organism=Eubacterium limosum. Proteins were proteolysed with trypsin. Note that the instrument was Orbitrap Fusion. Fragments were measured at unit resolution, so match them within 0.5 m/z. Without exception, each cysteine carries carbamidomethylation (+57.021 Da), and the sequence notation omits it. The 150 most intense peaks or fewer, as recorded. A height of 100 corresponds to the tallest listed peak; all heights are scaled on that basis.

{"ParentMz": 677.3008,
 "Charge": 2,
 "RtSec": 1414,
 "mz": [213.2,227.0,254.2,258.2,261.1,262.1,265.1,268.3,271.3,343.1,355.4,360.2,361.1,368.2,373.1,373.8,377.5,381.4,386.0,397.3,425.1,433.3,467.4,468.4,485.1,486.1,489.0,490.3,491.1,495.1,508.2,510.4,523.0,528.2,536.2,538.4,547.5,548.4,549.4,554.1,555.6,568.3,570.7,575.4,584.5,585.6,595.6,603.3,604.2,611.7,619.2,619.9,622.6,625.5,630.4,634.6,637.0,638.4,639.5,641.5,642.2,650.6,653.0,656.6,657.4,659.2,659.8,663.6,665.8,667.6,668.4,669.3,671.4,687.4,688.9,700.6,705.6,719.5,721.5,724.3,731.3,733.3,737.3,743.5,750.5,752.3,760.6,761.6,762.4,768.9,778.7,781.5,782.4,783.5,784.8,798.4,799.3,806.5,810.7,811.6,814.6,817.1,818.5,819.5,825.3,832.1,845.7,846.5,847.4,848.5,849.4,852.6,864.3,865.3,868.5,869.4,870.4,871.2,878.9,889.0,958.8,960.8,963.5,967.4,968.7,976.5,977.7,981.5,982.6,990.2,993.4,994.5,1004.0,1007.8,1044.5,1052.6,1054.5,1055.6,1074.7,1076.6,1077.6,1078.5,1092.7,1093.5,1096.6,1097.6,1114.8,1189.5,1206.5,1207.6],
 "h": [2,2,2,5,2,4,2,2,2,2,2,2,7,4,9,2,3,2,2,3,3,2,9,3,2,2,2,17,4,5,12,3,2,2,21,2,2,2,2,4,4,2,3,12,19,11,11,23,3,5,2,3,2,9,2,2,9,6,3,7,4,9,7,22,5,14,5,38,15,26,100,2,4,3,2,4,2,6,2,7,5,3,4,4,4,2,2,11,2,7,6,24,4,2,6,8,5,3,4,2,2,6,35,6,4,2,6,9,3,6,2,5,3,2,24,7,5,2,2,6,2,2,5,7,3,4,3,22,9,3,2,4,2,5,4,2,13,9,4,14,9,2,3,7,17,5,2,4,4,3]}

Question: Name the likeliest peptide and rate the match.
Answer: DAADYGGTIEEGR - 99%

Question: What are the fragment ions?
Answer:
b3+	258.2
y3+	361.1
b4+	373.1
y4+	490.3
y4+ isotope	491.1
a5+	508.2
b5+	536.2
y11++	584.5
y5+	603.3
y5+ isotope	604.2
precursor-H2O++	668.4
y6-NH3+	687.4
b8-H2O+	733.3
y7+	761.6
y7+ isotope	762.4
y8+	818.5
y8+ isotope	819.5
b9-H2O+	846.5
b9-H2O+ isotope	847.4
y9-H2O+	963.5
y9+	981.5
y9+ isotope	982.6
b10+	993.4
y10+	1096.6
y10+ isotope	1097.6